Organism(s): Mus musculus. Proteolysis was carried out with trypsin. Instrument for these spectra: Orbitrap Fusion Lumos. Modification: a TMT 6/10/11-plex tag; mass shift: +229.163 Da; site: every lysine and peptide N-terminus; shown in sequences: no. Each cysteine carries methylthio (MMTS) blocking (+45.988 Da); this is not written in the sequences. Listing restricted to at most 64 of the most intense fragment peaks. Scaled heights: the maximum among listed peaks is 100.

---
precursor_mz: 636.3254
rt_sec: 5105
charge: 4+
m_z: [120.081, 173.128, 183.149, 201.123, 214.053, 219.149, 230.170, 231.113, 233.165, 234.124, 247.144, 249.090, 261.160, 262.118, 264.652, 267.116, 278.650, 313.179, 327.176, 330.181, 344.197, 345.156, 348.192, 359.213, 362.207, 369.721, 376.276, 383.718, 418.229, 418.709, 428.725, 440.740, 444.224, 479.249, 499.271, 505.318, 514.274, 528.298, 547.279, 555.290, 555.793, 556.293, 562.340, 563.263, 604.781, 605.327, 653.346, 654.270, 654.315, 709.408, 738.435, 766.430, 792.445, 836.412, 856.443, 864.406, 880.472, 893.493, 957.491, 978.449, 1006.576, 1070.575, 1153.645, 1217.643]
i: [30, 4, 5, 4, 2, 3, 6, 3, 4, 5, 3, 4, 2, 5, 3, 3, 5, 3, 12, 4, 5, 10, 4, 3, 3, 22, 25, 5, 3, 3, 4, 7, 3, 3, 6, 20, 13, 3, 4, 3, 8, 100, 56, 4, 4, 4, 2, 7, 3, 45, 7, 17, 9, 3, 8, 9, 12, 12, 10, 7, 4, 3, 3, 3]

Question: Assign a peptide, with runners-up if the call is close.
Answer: EAS(ph)GPINFTVFLTM(ox)FGEK
Estimated confidence: near certain

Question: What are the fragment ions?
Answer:
376.276  y1 +K
505.318  y2 +E
562.340  y3 +G
709.408  y4 +F
856.443  y5 +M(ox)
428.725  y5²⁺
957.491  y6 +T
479.249  y6²⁺
1070.575  y7 +L
1217.643  y8 +F
359.213  b1 +E
654.270  b4 +AS(ph)G
864.406  b6 +PI
978.449  b7 +N
792.445  y5-CH4SO
893.493  y6-CH4SO
1006.576  y7-CH4SO
1153.645  y8-CH4SO
499.271  b3-H3PO4
556.293  b4-H3PO4
653.346  b5-H3PO4
766.430  b6-H3PO4
880.472  b7-H3PO4
836.412  a6
173.128  internal TV-CO
201.123  internal TV
219.149  internal VF-CO
233.165  internal FL-CO
234.124  internal NF-CO
247.144  internal VF
249.090  internal TM(ox)
261.160  internal FL
262.118  internal NF
330.181  internal FTV-H2O
344.197  internal FLT-H2O
348.192  internal FTV
362.207  internal FLT
120.081  imm. F
230.170  cleaved tag

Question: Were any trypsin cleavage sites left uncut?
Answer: No missed cleavages.